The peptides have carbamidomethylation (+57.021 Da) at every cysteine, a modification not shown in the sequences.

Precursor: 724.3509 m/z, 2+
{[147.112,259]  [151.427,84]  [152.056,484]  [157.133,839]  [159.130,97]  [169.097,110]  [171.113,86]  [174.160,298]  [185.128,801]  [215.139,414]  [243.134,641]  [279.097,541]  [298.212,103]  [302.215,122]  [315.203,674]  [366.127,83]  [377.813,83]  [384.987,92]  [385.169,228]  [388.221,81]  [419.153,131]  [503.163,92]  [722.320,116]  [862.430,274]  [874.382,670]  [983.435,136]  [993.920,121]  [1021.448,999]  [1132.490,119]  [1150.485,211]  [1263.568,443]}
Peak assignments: 1021.448 [y9] | 157.133 [a2] | 185.128 [b2] | 315.203 [y3] | 874.382 [y8] | 243.134 [int LE] | 1263.568 [y11] | 215.139 [int LE-CO] | 147.112 [y1] | 1150.485 [y10] | 1132.490 [y10-H2O] | 169.097 [int PA] | 298.212 [b3] | 503.163 [int T(+27.99)DEE]
Ranking: {"ALLEFGT(+27.99)DEEPAK": "85%"}
PTMs: formylation on T7; Elemental formula: C64H98N14O24; Theoretical neutral mass: 1446.6878 Da; Intensity explained: 68%; Cleavages seen: 6 of 12; Organism: Caenorhabditis elegans; Precursor neutral mass: 1446.687 Da; Order taken from the database: A1-L2, G6-E10, P11-A12

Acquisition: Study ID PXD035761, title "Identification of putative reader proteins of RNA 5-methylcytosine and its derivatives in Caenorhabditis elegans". Sample organism: Caenorhabditis elegans. The peptides result from digestion with trypsin. The experiment used Q Exactive as its mass spectrometer. Fragment m/z values are singly charged equivalents where a charge could be assigned, and as recorded otherwise.